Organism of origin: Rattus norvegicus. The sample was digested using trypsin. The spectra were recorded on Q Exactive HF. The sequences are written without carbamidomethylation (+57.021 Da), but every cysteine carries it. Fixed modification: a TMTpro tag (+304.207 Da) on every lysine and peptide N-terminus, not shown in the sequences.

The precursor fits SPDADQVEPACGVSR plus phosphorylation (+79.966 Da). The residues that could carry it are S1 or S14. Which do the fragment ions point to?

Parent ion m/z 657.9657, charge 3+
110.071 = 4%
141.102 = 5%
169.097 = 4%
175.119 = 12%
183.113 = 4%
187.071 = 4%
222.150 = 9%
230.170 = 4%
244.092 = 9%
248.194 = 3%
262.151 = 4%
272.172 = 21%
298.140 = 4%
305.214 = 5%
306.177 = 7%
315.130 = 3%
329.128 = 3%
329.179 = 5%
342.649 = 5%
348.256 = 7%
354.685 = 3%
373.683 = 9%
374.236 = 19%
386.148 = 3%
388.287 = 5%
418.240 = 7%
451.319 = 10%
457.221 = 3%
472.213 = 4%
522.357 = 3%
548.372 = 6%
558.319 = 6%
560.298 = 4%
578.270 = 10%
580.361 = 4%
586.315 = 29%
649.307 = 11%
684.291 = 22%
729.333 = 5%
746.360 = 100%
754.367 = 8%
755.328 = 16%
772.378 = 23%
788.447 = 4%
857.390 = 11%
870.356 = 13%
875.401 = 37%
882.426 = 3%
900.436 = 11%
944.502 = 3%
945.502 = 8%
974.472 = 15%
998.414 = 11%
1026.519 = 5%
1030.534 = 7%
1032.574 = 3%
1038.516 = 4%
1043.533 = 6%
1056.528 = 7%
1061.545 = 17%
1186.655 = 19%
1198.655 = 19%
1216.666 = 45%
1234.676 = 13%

b3 at 684.291, y7 at 746.360 and y8 at 875.401 can be matched with the modification on S1, but not with it on S14. So it is S1: S[+79.9663]PDADQVEPACGVSR.

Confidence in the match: 0.99
Fragment matches: 141.102: int. PA-CO; 169.097: int. PA; 175.119: y1; 187.071: int. DA; 244.092: int. DQ; 262.151: y2; 298.140: int. EPA; 305.214: cleaved tag; 315.130: int. ADQ; 329.128: int. PAC; 373.683: y7^2; 386.148: int. PACG; 418.240: y4; 472.213: b1; 578.270: y5; 586.315: b3-H3PO4; 649.307: y6; 684.291: b3; 729.333: y7-NH3; 746.360: y7; 755.328: b4; 772.378: b5-H3PO4; 857.390: y8-H2O; 870.356: b5; 875.401: y8; 900.436: b6-H3PO4; 974.472: y9; 998.414: b6